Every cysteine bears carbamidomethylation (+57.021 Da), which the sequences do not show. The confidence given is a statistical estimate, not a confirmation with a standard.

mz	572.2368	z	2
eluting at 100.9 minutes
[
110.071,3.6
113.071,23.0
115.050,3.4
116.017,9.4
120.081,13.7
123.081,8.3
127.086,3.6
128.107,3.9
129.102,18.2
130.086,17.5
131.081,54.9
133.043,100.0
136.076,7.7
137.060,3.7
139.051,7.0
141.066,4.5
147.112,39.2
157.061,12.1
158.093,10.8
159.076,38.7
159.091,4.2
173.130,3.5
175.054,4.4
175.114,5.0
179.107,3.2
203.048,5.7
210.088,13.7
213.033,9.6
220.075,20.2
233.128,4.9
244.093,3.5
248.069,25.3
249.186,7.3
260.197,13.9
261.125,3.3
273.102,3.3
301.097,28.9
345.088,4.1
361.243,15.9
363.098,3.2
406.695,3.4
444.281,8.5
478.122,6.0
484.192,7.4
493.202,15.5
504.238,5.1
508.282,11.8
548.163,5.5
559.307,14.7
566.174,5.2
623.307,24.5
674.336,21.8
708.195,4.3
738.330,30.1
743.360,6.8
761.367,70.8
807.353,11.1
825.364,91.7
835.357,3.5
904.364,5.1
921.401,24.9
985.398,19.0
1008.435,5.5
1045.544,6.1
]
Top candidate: ASCSDDM[Oxidation]TLK [99%]
Elemental formula: C43H74N12O20S2
Monoisotopic mass: 1142.4584 Da
Mass error: +0.6 ppm
Matched intensity: 77%
Cleavages seen: 8 of 9
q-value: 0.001
Precursor neutral mass: 1142.459 Da
Termini: one end was not made by the enzyme
Ions assigned: C(cam) immonium at 133.04, y7 at 825.36, y7-CH4SO at 761.37, a2 at 131.08, y1 at 147.11, b2 at 159.08, y6 at 738.33, b3-H2O at 301.10, internal SC at 248.07, y8-CH4SO at 921.40, y5 at 623.31, y6-CH4SO at 674.34, internal SC-CO at 220.08, y8 at 985.40, y1-H2O at 129.10, y1-NH3 at 130.09, y3 at 361.24, y8++ at 493.20, y5-CH4SO at 559.31, y2 at 260.20, y4 at 508.28, y7-H2O at 807.35, y4-CH4SO at 444.28, y8-H2O++ at 484.19, internal CSDD at 478.12, y9-CH4SO at 1008.44, b2-H2O at 141.07, internal CSD-H2O at 345.09, internal CSD at 363.10

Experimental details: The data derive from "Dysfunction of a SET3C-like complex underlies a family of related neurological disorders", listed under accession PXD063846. The origin of the sample is Mus musculus. Sample conditions: strain: Flp-In T-REx 293; material: cells; genotype: TBLR1 knockout; treatment: bait: wild-type TBLR1-mCherry. Enzyme: trypsin. The technique used to fragment the peptides was HCD.